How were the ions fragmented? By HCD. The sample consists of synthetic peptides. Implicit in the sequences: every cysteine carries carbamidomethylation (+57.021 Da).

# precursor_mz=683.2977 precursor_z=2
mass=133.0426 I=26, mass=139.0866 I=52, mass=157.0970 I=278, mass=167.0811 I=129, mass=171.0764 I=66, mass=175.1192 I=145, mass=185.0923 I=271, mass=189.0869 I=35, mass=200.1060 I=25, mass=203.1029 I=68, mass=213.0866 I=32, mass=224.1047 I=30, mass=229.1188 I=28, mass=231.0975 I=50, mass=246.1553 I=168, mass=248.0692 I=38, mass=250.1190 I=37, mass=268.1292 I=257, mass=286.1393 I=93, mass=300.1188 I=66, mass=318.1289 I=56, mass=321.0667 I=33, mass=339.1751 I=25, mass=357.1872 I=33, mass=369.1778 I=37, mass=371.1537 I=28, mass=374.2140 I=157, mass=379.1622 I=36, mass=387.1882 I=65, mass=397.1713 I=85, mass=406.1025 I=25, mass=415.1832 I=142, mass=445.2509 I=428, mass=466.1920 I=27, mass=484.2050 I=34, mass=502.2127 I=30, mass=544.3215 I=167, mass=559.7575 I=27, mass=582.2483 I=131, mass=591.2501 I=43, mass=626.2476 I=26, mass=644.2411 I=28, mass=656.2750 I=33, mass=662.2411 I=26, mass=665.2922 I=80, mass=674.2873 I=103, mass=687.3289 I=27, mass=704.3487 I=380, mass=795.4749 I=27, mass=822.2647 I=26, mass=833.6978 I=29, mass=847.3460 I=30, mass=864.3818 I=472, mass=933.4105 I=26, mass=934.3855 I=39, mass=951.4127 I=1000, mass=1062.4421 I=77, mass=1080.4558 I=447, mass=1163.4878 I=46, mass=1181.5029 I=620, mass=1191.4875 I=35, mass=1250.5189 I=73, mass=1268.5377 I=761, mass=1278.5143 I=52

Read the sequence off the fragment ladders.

In neutral form, the 2+ precursor at m/z 683.2977 has a mass of 1364.581 Da.

Reading the y ions from the C-terminus, with water plus a proton (19.018) as the start:
y1 175.1192: +156.1014 = R
y2 246.1553: +71.0361 = A
y3 374.2140: +128.0587 = Q
y4 445.2509: +71.0369 = A
y5 544.3215: +99.0706 = V
y6 704.3487: +160.0272 = C(+57.02)
y7 864.3818: +160.0331 = C(+57.02)
y8 951.4127: +87.0309 = S
y9 1080.4558: +129.0431 = E
y10 1181.5029: +101.0471 = T
y11 1268.5377: +87.0348 = S
From the end of the y ladder to the whole peptide (MH+): 97.05 = P

b ladder (N-terminus first), start = proton (1.007):
b2 185.0923: +184.0850 = a gap consistent with P + S
b3 286.1393: +101.0470 = T
b4 415.1832: +129.0439 = E
b5 502.2127: +87.0295 = S
b6 662.2411: +160.0284 = C(+57.02)
b7 822.2647: +160.0236 = C(+57.02)

PSTESCCVAQAR matches; calculated mass 1364.581 Da.

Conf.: very high, 99%
Peaks accounted for:
  175.1192 y1
  246.1553 y2
  374.2140 y3
  445.2509 y4
  544.3215 y5
  704.3487 y6
  864.3818 y7
  951.4127 y8
  1080.4558 y9
  1181.5029 y10
  591.2501 y10^2
  1268.5377 y11
  185.0923 b2
  286.1393 b3
  415.1832 b4
  502.2127 b5
  662.2411 b6
  822.2647 b7
  1191.4875 b11
  357.1872 y3-NH3
  687.3289 y6-NH3
  847.3460 y7-NH3
  933.4105 y8-H2O
  934.3855 y8-NH3
  1062.4421 y9-H2O
  1163.4878 y10-H2O
  582.2483 y10-H2O^2
  1250.5189 y11-H2O
  626.2476 y11-NH3^2
  167.0811 b2-H2O
  268.1292 b3-H2O
  397.1713 b4-H2O
  484.2050 b5-H2O
  644.2411 b6-H2O
  157.0970 a2
  387.1882 a4
  674.2873 parent-H2O^2
  171.0764 ST-H2O internal
  189.0869 ST internal
  203.1029 TE-CO internal
  213.0866 TE-H2O internal
  231.0975 TE internal
  248.0692 SC internal
  300.1188 STE-H2O internal
  318.1289 STE internal
  321.0667 CC internal
  133.0426 immonium C(cam)